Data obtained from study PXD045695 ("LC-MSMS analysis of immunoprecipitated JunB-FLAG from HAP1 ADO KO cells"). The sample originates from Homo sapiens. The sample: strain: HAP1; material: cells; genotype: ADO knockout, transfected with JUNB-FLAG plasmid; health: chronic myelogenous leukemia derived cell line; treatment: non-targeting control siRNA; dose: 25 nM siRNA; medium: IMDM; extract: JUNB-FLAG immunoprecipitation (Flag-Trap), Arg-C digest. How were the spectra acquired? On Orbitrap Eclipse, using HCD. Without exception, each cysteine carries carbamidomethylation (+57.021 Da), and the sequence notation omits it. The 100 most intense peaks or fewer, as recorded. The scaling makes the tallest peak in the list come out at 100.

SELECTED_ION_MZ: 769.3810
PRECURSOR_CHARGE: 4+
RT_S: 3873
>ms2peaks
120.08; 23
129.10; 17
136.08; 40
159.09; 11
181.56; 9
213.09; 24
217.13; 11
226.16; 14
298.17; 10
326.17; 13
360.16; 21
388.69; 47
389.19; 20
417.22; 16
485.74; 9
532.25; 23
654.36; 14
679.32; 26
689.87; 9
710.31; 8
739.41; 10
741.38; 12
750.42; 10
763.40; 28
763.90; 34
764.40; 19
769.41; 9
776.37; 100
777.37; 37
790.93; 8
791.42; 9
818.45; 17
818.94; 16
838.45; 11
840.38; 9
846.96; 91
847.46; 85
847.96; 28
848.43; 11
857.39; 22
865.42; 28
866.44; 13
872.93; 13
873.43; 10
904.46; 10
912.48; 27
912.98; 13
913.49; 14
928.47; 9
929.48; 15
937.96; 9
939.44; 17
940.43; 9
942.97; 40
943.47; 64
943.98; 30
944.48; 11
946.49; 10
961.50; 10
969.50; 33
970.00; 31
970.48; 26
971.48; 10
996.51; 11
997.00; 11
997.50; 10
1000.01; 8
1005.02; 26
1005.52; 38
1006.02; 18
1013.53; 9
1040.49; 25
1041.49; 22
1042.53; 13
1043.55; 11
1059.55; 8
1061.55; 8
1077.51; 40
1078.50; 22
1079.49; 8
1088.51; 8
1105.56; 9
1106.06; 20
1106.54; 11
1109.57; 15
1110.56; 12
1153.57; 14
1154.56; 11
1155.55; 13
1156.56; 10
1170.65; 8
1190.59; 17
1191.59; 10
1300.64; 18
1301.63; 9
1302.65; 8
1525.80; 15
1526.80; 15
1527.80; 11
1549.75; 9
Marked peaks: 776.37 y6, 943.47 y15++ 13C, 388.69 y6++, 136.08 imm(Y), 1077.51 b9, 942.97 y15++, 777.37 y6 13C, 763.90 y12++ 13C, 943.98 y15++ 13C2, 865.42 b7, 763.40 y12++, 679.32 y5, 1040.49 y8, 120.08 imm(F), 532.25 y4, 1041.49 y8 13C, 360.16 int. PFD, 1106.06 y18++ 13C, 389.19 y6++ 13C, 764.40 y12++ 13C2, 1300.64 y10, 1190.59 b10, 939.44 y7, 417.22 y3, 1525.80 y12, 1526.80 y12 13C, 1153.57 y9, 326.17 int. LPD, 1527.80 y12 13C2, 848.43 b21+++, 944.48 y15++ 13C3, 750.42 int. PKFITY, 1549.75 b13, 1105.56 y18++, 1059.55 b18-H2O++
Candidate: VKYCNSLPDIPFDPKFITYPFDQNR
Certainty: high, 99%
Next best: none close
Mods: only the fixed ones
Formula: C143H208N34O40S
Precursor error: -1.9 ppm
Intensity explained: 46%
Bonds covered: 12 of 24
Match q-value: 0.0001
Species: Homo sapiens
Measured neutral mass: 3073.495 Da
Order not fixed by the main ion series: V1-L7, P8-D9, P11-D13, P14-K15, Q23-R25